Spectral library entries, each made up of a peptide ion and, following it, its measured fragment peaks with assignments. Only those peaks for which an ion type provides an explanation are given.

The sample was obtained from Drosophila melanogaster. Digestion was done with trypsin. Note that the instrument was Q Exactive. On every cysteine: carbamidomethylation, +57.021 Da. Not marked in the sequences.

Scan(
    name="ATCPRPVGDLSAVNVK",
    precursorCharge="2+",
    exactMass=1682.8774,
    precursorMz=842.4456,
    mzs=[129.102, 130.087, 147.113, 246.182, 315.113, 343.197, 360.224, 459.294, 534.271, 568.780, 577.785, 604.299, 613.305, 653.835, 662.839, 769.395, 833.433, 833.939, 954.444, 1067.530, 1098.610, 1154.572, 1197.614, 1225.603, 1296.678, 1324.668, 1438.717],
    intensities=[76, 31, 73, 56, 18, 41, 86, 21, 17, 47, 31, 51, 50, 16, 21, 29, 23, 41, 73, 25, 15, 34, 17, 100, 46, 91, 68],
    label=["y1-H2O+", "y1-NH3+", "y1+", "y2+", "b3-H2O+", "y3-NH3+", "y3+", "y4+", "b10++", "b11-H2O++", "b11++", "b12-H2O++", "b12++", "b13-H2O++", "b13++", "b15++", "p-H2O++", "p-NH3++", "b9+", "b10+", "y11+", "b11+", "a12+", "b12+", "a13+", "b13+", "b14+"]
)
Match probability: 99%

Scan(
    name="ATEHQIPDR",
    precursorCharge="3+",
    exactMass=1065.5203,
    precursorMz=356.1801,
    mzs=[74.061, 84.045, 86.097, 101.071, 102.055, 110.071, 112.087, 145.097, 158.092, 173.092, 175.119, 194.103, 213.087, 249.098, 266.124, 267.108, 273.118, 290.146, 368.157, 370.169, 377.155, 383.203, 387.198, 395.167, 438.720, 496.214, 498.247, 500.281, 567.250, 610.330, 611.318, 628.340, 765.401],
    intensities=[9, 9, 45, 8, 4, 50, 8, 26, 4, 12, 67, 11, 5, 17, 13, 19, 4, 9, 9, 11, 12, 44, 100, 10, 5, 10, 14, 26, 13, 5, 9, 40, 9],
    label=["imm T", "imm E-H2O", "imm L/I", "imm Q", "imm E", "imm H", "imm R-NH3", "a2+", "y1-NH3+", "b2+", "y1+", "y3++", "PD internal", "EH-H2O internal", "HQ internal", "EH internal", "y2-NH3+", "y2+", "TEH internal", "y3-NH3+", "EHQ-H2O internal", "y6++", "y3+", "EHQ internal", "y7-H2O++", "TEHQ internal", "y8++", "y4+", "b5+", "y5-H2O+", "y5-NH3+", "y5+", "y6+"]
)
Match probability: 99%

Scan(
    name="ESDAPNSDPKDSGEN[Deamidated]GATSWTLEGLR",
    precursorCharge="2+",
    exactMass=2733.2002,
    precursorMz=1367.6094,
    mzs=[212.103, 226.154, 314.097, 332.109, 345.225, 403.142, 414.161, 474.265, 587.352, 614.275, 688.399, 798.291, 816.301, 874.475, 950.957, 951.446, 959.959, 961.503, 1060.987, 1062.553, 1133.575, 1138.457, 1156.482, 1158.021, 1166.534, 1167.038, 1190.615, 1193.552, 1202.066, 1305.644, 1358.616, 1359.103, 1429.568, 1491.705, 1544.600, 1578.734, 1693.773, 1900.927, 1901.914, 1918.919],
    intensities=[11, 9, 5, 5, 18, 4, 78, 6, 5, 4, 7, 8, 40, 8, 11, 10, 77, 14, 6, 9, 6, 5, 8, 9, 27, 42, 74, 9, 20, 22, 23, 56, 7, 9, 17, 28, 17, 5, 7, 100],
    label=["PN internal", "PK internal", "b3-H2O+", "b3+", "y3+", "b4+", "PNSD internal", "y4+", "y5+", "PKDSGE internal", "y6+", "b8-H2O+", "b8+", "y7+", "y18-H2O++", "y18-NH3++", "y18++", "y8+", "y20++", "y9+", "y10+", "b11-H2O+", "b11+", "y22-NH3++", "y22++", "y22++ 13C", "y11+", "y23-NH3++", "y23++", "y12+", "p-H2O++", "p-NH3++", "b14+", "y14+", "b15+", "y15+", "y16+", "y18-H2O+", "y18-NH3+", "y18+"]
)
Match probability: 99%

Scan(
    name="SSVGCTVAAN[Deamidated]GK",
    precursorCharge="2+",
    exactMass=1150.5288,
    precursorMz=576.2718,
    mzs=[84.081, 129.102, 130.087, 133.043, 147.076, 147.113, 157.061, 157.097, 175.071, 186.124, 187.107, 190.064, 201.125, 204.134, 218.061, 246.147, 256.129, 274.140, 301.098, 313.151, 317.128, 319.106, 319.161, 331.160, 343.143, 361.153, 390.198, 402.189, 411.196, 418.175, 461.235, 489.237, 560.307, 567.264, 661.352, 821.380, 860.389, 878.404, 977.471],
    intensities=[7, 11, 2, 6, 24, 3, 5, 5, 31, 3, 7, 2, 3, 25, 3, 2, 34, 4, 2, 3, 6, 4, 18, 6, 2, 3, 19, 2, 8, 4, 35, 4, 18, 2, 32, 18, 5, 100, 15],
    label=["imm K-NH3", "y1-H2O+", "y1-NH3+", "imm C(cam)", "a2+", "y1+", "b2-H2O+", "VG internal", "b2+", "y2-H2O+", "y2-NH3+", "GC-CO internal", "TV internal", "y2+", "GC internal", "a3+", "b3-H2O+", "b3+", "GCT-H2O internal", "b4-H2O+", "VGC internal", "GCT internal", "y3+", "b4+", "CTV-H2O internal", "CTV internal", "y4+", "y8-H2O++", "y8++", "VGCT internal", "y5+", "y10++", "y6+", "p-H2O++", "y7+", "y8+", "y9-H2O+", "y9+", "y10+"]
)
Match probability: 99%